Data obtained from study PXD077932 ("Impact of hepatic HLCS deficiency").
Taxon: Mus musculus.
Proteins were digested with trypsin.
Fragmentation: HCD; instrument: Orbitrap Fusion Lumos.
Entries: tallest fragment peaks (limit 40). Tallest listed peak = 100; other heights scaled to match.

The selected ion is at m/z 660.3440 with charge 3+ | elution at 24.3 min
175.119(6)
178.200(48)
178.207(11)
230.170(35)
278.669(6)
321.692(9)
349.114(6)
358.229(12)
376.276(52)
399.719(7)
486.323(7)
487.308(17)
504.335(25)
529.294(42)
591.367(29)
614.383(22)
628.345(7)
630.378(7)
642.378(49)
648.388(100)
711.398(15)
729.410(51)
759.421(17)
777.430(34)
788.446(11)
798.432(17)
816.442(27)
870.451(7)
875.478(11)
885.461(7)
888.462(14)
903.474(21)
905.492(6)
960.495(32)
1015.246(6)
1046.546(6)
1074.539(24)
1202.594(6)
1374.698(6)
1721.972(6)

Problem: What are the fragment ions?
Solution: cleaved tag 230.170; b1 358.229; y1 376.276; y2-H2O 486.323; y2-NH3 487.308; y2 504.335; b3 529.294; y3 591.367; a4 614.383; y4-H2O 630.378; b4 642.378; y4 648.388; b5-H2O 711.398; b5 729.410; y5-H2O 759.421; y5 777.430; a6 788.446; b6-H2O 798.432; b6 816.442; a7 875.478; b7-H2O 885.461; y6-NH3 888.462; b7 903.474; y6 905.492; b8 960.495; a9 1046.546; b9 1074.539; b10 1202.594

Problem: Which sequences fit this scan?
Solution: (tmt)-QGNLSSSGNQEGSQK(tmt)
Match confidence: 99%

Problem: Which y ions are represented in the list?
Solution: y1, y2, y3, y4, y5 and y6.

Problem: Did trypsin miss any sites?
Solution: It has none.